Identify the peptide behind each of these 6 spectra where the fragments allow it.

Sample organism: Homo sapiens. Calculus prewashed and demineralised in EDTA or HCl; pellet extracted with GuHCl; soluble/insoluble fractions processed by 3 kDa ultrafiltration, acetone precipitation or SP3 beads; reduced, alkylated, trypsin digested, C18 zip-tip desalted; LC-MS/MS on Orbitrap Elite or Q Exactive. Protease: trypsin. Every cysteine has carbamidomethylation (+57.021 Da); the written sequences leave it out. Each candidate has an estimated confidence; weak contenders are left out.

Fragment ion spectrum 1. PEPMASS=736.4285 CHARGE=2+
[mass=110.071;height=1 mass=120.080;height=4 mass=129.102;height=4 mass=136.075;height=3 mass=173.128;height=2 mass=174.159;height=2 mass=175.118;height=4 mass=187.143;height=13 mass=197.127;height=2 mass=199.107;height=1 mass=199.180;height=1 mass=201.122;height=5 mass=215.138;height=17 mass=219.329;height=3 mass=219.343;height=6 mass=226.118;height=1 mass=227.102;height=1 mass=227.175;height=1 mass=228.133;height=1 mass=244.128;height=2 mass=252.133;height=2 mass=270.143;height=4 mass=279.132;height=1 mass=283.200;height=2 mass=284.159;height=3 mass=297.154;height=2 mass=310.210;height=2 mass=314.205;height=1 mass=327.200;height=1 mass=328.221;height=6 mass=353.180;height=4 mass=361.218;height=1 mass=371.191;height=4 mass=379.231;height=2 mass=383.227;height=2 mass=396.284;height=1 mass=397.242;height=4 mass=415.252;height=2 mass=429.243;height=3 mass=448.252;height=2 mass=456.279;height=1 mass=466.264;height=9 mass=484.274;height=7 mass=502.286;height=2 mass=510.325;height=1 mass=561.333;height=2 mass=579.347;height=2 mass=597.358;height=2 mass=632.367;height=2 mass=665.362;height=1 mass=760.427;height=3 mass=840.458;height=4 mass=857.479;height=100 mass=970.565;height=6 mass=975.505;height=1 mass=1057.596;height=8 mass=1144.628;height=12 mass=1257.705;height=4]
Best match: none found

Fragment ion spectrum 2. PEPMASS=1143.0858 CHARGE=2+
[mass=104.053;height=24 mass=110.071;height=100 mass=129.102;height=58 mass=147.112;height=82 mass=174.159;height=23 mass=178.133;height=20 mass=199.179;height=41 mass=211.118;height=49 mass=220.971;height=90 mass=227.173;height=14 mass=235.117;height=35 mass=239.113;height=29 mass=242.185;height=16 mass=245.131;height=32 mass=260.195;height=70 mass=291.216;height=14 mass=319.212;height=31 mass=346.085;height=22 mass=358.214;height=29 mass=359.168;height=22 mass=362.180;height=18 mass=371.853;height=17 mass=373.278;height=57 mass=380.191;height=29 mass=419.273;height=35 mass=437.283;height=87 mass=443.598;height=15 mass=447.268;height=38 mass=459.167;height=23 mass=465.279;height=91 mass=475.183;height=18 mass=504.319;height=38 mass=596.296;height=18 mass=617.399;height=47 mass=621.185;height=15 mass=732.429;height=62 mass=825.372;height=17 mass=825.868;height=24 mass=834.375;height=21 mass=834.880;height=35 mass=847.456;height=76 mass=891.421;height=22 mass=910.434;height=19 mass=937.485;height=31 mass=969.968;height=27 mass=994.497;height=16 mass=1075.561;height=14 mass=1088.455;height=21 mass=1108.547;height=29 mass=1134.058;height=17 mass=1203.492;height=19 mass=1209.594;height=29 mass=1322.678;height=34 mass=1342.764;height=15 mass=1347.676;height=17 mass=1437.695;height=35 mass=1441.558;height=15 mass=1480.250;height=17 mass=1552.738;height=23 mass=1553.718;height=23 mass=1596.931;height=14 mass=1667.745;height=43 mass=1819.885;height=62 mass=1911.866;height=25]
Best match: IITHPNFNGNTLDN[+0.9840]DIMLIK via the M+1 peak
How sure: good, 90%
Next best: -
Explained peaks: 104.053 [M immonium]; 110.071 [H immonium]; 129.102 [y1-18]; 147.112 [y1]; 199.179 [a2]; 211.118 [internal TH-28]; 227.173 [b2]; 235.117 [internal HP]; 239.113 [internal TH]; 242.185 [y2-18]; 245.131 [internal IM]; 260.195 [y2]; 346.085 [internal DN[+0.9840]D]; 358.214 [internal IML]; 359.168 [internal PNF]; 373.278 [y3]; 437.283 [a4]; 447.268 [b4-18]; 459.167 [internal LDN[+0.9840]D]; 465.279 [b4]; 475.183 [internal N[+0.9840]DIM]; 504.319 [y4]; 596.296 [b11-18(2+)]; 617.399 [y5]; 732.429 [y6]; 825.372 [b15-18(2+)]; 825.868 [b15-17(2+)]; 834.375 [b15(2+)]; 834.880 [b15(2+) 13C]; 847.456 [y7]; 910.434 [y16(2+)]; 937.485 [b8]; 969.968 [y17-18(2+)]; 994.497 [b9]; 1075.561 [y9]; 1108.547 [b10]; 1134.058 [prec-17(2+)]; 1209.594 [b11]; 1322.678 [b12]; 1347.676 [y12]; 1437.695 [b13]; 1552.738 [b14]; 1667.745 [b15]; 1819.885 [y16]; 1911.866 [b17]

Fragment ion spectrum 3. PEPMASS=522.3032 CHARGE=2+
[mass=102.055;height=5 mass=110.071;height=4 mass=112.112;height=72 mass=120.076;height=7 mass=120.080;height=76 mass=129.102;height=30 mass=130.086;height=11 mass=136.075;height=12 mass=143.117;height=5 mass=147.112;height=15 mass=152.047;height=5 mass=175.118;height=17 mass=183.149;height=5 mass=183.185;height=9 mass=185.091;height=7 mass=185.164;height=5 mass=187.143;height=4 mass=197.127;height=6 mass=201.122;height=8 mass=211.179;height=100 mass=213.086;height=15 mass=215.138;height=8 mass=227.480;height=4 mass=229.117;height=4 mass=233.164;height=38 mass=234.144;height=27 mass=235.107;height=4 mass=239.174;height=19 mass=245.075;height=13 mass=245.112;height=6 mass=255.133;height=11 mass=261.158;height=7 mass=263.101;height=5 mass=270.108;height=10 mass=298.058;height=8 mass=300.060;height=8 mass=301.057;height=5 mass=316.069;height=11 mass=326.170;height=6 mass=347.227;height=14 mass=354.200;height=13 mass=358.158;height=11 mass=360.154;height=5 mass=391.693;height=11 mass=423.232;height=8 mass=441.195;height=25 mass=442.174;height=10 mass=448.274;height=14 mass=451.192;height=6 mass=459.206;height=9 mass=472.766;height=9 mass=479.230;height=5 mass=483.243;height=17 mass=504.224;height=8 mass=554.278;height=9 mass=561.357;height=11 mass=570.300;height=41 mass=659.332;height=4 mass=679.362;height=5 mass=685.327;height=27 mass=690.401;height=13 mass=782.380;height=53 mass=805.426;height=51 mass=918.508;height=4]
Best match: [+26.0157]-VLDELTLSK
How sure: good, 85%
Next best: -
Explained peaks: 102.055 [E immonium]; 129.102 [y1-18]; 130.086 [y1-17]; 147.112 [y1]; 211.179 [a2]; 234.144 [y2]; 239.174 [b2]; 347.227 [y3]; 354.200 [b3]; 358.158 [internal LDE]; 448.274 [y4]; 459.206 [internal DELT]; 483.243 [b4]; 561.357 [y5]; 679.362 [b6-18]; 690.401 [y6]; 805.426 [y7]; 918.508 [y8]

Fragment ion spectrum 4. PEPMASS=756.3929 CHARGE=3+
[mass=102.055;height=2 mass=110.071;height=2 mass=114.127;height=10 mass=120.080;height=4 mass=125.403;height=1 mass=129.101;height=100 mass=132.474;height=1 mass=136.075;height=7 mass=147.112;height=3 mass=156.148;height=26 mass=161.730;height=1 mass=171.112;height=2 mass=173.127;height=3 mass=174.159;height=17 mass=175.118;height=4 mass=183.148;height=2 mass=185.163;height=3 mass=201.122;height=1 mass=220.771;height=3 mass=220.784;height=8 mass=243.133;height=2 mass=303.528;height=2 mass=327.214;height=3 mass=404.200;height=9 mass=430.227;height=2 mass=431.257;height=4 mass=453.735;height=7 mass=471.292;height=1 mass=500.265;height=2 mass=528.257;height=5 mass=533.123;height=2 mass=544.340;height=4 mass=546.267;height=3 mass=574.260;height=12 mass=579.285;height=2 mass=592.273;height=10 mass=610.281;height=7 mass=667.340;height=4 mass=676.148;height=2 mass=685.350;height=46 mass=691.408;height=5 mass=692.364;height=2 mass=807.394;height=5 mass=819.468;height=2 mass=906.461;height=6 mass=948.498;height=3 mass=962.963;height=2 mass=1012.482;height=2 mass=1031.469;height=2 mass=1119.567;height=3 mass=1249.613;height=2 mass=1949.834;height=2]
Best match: unknown

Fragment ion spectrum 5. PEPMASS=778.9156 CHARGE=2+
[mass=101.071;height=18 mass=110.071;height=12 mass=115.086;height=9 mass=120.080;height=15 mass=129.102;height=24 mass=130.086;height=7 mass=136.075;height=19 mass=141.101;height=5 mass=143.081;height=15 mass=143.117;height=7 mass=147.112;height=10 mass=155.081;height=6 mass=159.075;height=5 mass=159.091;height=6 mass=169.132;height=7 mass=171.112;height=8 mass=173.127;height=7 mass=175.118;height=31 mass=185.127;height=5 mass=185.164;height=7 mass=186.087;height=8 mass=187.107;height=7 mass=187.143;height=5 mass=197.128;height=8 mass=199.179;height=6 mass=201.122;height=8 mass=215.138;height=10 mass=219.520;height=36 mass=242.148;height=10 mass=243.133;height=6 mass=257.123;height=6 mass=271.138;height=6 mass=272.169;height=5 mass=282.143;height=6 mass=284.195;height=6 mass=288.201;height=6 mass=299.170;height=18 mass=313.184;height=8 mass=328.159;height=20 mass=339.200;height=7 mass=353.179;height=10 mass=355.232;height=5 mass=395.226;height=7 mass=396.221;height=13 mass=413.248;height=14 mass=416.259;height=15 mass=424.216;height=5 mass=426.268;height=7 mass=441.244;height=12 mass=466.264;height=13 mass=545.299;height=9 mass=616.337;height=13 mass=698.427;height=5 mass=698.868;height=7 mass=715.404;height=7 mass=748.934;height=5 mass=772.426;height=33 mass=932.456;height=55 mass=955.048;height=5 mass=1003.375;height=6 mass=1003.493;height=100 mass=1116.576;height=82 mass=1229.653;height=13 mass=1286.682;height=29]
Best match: AAQGLLACGVAQ[+0.9840]GALR
How sure: firm, 99%
Next best: -
Explained peaks: 101.071 [Q immonium]; 115.086 [a2]; 143.081 [b2]; 143.117 [internal GL-28]; 171.112 [internal GL]; 175.118 [y1]; 185.127 [internal LA]; 186.087 [internal QG]; 242.148 [internal GAL]; 257.123 [internal AQG]; 271.138 [b3]; 284.195 [internal GLL]; 288.201 [y2]; 299.170 [internal QGL]; 328.159 [b4]; 355.232 [internal GLLA]; 413.248 [a5]; 416.259 [y4]; 424.216 [b5-17]; 441.244 [b5]; 545.299 [y5]; 616.337 [y6]; 715.404 [y7]; 772.426 [y8]; 932.456 [y9]; 1003.493 [y10]; 1116.576 [y11]; 1229.653 [y12]; 1286.682 [y13]

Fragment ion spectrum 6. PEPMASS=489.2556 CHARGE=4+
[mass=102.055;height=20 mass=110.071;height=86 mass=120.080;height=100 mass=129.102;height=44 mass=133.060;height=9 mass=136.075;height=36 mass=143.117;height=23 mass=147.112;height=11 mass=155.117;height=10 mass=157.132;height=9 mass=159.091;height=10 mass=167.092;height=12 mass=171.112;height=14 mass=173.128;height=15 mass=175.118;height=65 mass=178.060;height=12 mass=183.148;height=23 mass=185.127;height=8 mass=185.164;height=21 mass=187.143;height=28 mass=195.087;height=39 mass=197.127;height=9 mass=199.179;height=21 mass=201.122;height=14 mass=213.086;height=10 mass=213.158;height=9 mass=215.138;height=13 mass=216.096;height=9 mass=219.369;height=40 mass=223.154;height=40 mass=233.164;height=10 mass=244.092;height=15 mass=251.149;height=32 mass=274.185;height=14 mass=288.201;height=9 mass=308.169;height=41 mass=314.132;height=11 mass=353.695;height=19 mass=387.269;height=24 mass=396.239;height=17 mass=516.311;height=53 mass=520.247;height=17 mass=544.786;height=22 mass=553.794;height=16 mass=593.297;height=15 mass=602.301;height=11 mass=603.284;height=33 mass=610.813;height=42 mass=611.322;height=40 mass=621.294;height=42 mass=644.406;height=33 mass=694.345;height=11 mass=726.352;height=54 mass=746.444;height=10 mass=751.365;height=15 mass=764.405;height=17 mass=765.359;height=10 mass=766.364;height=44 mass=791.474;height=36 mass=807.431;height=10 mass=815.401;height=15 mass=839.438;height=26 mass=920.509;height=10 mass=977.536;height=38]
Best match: LGHPDTLNQ[+0.9840]GEFKELVR
How sure: good, 90%
Next best: LGHPDTLN[+0.9840]QGEFKELVR (speculative, 5%)
Too few site-determining ions to place the modification firmly.
Explained peaks, assuming the first: 102.055 [E immonium]; 110.071 [H immonium]; 120.080 [F immonium]; 143.117 [a2]; 167.092 [internal GH-28]; 171.112 [b2]; 175.118 [y1]; 185.164 [internal LV-28]; 187.143 [internal TL-28]; 195.087 [internal GH]; 197.127 [internal TL-18]; 213.086 [internal PD]; 213.158 [internal LV]; 215.138 [internal TL]; 216.096 [internal NQ[+0.9840]-28]; 244.092 [internal NQ[+0.9840]]; 274.185 [y2]; 308.169 [b3]; 314.132 [internal PDT]; 387.269 [y3]; 396.239 [y6(2+)]; 516.311 [y4]; 520.247 [b5]; 544.786 [y9-18(2+)]; 553.794 [y9(2+)]; 593.297 [a6]; 602.301 [y10-17(2+)]; 603.284 [b6-18]; 610.813 [y10(2+)]; 621.294 [b6]; 644.406 [y5]; 791.474 [y6]; 815.401 [y14-17(2+)]; 920.509 [y7]; 977.536 [y8]